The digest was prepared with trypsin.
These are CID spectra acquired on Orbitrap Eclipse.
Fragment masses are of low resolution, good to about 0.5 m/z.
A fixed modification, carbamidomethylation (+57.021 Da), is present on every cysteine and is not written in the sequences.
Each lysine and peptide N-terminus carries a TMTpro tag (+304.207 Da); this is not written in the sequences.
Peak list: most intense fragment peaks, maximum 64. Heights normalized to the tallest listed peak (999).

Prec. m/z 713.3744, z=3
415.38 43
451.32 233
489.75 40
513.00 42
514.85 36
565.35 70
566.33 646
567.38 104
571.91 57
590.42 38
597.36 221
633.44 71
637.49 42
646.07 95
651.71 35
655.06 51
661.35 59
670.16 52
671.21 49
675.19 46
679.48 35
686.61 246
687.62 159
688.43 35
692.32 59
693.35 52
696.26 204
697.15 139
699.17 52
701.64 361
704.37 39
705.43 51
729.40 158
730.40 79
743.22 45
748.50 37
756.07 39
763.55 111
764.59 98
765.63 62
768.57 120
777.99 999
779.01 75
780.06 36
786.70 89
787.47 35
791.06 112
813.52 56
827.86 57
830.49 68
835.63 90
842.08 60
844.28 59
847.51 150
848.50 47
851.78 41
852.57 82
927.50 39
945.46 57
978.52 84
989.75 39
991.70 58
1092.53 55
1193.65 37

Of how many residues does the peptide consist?
Length: 13 residues.

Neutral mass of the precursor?
Result 2137.101 Da; calc: (m/z − 1.00728) × 3.

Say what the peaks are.
y1 +K at 451.32; y2 +D at 566.33; y3 +Y at 729.40; y4 +T at 830.49; y5 +D at 945.46; b3 +LGW at 661.35; b4 +S at 748.50; b5 +V at 847.51; b6 +M at 978.52; b6++ at 489.75; b7 +N at 1092.53; b8 +T at 1193.65; b8++ at 597.36; b10++ +DT at 705.43; b11++ +Y at 786.70; y5-H2O at 927.50; b11-H2O++ at 777.99; b12-H2O++ at 835.63; a3 at 633.44; b9-H2O++ or y8++ at 646.07; y9++ or b10-H2O++ at 696.26; y2 13C at 567.38; b5 13C at 848.50

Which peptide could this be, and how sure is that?
1. LGWSVMNTDTYDK: 0.99